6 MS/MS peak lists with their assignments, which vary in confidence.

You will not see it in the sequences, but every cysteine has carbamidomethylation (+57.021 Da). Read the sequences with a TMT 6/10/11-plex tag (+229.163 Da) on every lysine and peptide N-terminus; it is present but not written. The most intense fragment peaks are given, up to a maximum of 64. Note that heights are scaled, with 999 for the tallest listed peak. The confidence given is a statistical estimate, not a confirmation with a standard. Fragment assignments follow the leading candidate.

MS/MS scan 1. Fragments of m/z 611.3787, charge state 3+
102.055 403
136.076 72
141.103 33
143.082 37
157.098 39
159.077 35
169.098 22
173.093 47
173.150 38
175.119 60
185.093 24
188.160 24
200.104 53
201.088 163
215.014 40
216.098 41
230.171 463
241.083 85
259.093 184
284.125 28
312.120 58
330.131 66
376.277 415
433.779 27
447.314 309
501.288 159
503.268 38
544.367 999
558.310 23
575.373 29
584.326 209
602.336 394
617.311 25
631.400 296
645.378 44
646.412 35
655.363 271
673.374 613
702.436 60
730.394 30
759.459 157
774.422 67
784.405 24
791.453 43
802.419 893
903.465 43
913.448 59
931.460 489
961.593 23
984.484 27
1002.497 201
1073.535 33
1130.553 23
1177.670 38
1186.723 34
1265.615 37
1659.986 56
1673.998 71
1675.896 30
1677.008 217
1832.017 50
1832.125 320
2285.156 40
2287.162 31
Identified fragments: 376.28 (y1), 575.37 (y3), 646.41 (y4), 503.27 (b3), 617.31 (b4), 730.39 (b5), 1186.72 (b7), 1832.13 (p), 230.17 (tag ion)
Peptide call: ASDNLVKAAQK - 0.80; else ASDNLVKAQAK - 0.05
Two adjacent residues could be the other way round.
Observed mass: 1831.114 Da

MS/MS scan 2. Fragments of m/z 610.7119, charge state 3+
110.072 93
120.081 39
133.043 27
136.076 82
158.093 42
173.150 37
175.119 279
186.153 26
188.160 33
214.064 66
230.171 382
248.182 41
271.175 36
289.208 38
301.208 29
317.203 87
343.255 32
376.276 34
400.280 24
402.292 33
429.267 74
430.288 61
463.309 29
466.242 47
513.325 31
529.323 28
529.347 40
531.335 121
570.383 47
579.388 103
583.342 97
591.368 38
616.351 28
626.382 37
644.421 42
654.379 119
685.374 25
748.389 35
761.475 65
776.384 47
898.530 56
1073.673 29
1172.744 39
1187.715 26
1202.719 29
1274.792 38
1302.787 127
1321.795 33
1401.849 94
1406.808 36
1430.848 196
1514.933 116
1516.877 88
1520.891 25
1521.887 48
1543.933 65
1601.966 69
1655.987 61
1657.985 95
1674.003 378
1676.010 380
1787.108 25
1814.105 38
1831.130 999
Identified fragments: 175.12 (y1), 529.35 (y4), 317.20 (b1), 430.29 (b2), 531.34 (b3), 644.42 (b4), 1172.74 (b7), 158.09 (y1-17), 271.18 (y2-17), 513.33 (b3-18), 289.21 (a1), 402.29 (a2), 230.17 (tag ion)
Peptide call: SLTINGKEQLLR - 0.99
Precursor error: -0.1 ppm | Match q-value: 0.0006 | Observed mass: 1829.114 Da | Order not fixed by the main ion series: N5-K7, Q9-L11

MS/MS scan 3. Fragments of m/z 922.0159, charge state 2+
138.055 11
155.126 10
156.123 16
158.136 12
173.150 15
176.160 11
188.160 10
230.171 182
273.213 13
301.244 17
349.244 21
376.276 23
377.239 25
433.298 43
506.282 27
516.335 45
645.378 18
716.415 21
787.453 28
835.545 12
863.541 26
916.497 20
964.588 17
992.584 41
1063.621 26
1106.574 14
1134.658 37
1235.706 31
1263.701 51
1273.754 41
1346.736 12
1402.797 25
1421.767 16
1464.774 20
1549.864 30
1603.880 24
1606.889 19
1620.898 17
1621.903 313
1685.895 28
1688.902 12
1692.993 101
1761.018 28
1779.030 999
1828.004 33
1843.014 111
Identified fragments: 376.28 (y1), 433.30 (y2), 377.24 (b1), 506.28 (b2), 863.54 (b3), 992.58 (b4), 1063.62 (b5), 1134.66 (b6), 1263.70 (b7), 516.34 (y3-64), 645.38 (y4-64), 716.42 (y5-64), 787.45 (y6-64), 916.50 (y7-64), 1273.75 (y8-64), 1402.80 (y9-64), 1346.74 (b8-64), 349.24 (a1), 835.55 (a3), 964.59 (a4), 1235.71 (a7), 230.17 (tag ion)
Peptide call: FEKEAAEM[+15.9949]GK - 0.90
Precursor error: +0.4 ppm | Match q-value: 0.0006 | Observed mass: 1842.017 Da | Order not fixed by the main ion series: none

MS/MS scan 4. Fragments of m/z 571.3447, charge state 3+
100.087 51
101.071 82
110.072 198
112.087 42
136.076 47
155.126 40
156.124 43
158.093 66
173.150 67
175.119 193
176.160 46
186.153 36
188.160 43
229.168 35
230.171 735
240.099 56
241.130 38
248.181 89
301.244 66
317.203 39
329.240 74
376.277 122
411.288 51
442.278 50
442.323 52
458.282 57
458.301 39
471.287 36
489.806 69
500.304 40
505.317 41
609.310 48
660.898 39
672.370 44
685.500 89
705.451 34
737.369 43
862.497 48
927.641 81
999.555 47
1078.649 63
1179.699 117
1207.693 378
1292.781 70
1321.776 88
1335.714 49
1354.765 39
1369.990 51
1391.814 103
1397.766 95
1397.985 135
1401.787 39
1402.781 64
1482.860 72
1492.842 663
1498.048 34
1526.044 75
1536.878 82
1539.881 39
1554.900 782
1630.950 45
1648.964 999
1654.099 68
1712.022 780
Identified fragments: 376.28 (y1), 505.32 (y2), 317.20 (b1), 609.31 (b3), 737.37 (b4), 1712.02 (p), 101.07 (imm. Q), 136.08 (imm. Y), 230.17 (tag ion)
Peptide call: SYEQLKEK - 0.90
Precursor error: -0.1 ppm | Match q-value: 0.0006 | Observed mass: 1711.012 Da | Order not fixed by the main ion series: Y2-E3, L5-K6

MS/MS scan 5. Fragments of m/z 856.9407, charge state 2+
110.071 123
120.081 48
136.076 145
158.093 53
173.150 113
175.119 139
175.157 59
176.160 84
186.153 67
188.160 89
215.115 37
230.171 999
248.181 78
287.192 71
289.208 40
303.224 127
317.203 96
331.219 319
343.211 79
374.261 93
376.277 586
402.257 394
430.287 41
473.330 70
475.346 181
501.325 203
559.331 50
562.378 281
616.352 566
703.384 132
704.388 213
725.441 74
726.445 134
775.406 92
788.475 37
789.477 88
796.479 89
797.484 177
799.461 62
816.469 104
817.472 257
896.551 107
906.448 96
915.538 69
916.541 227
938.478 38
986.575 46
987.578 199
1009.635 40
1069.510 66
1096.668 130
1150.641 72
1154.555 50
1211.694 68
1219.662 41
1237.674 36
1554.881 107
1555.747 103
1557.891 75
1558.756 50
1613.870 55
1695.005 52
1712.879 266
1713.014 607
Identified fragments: 175.12 (y1), 938.48 (y8), 1154.56 (y10), 317.20 (b1), 430.29 (b2), 559.33 (b3), 775.41 (b5), 906.45 (b6), 1069.51 (b7), 158.09 (y1-17), 215.12 (y2-17), 289.21 (a1), 1712.88 (p), 136.08 (imm. Y), 230.17 (tag ion)
Peptide call: SLESEMYLEGLGR - 0.90
Precursor error: +0.9 ppm | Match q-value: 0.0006 | Observed mass: 1711.867 Da | Order not fixed by the main ion series: S4-E5, L8-G12

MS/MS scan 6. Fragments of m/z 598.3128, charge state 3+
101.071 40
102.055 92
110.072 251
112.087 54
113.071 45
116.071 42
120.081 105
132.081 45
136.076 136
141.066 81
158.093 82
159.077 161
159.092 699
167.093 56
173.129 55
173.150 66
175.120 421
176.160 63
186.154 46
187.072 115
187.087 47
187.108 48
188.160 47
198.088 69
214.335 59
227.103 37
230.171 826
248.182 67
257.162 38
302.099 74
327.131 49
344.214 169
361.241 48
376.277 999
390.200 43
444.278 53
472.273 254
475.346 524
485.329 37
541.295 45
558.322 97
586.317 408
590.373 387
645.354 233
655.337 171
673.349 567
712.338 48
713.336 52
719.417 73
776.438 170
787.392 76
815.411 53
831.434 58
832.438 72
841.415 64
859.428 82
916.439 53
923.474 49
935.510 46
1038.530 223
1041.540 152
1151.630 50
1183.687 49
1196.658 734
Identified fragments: 376.28 (y1), 475.35 (y2), 590.37 (y3), 719.42 (y4), 776.44 (y5), 344.21 (b1), 472.27 (b2), 586.32 (b3), 673.35 (b4), 859.43 (b5), 655.34 (b4-18), 841.42 (b5-18), 444.28 (a2), 558.32 (a3), 645.35 (a4), 831.43 (a5), 141.07 (GT-18 internal), 159.08 (GT internal), 187.07 (GE internal), 302.10 (GED internal), 101.07 (imm. Q), 102.06 (imm. E), 159.09 (imm. W), 230.17 (tag ion)
Peptide call: NQNSWGTGEDVK - 0.99
Precursor error: +0.5 ppm | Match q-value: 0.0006 | Observed mass: 1791.917 Da | Order not fixed by the main ion series: G6-T7

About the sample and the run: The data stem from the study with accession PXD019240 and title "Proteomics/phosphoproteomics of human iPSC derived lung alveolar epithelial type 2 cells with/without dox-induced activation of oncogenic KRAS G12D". The specimen is from Homo sapiens. Digest: trypsin. The instrument used was Q Exactive HF-X. Multiply charged fragments may be listed at their singly charged m/z, since the data were charge-deconvoluted.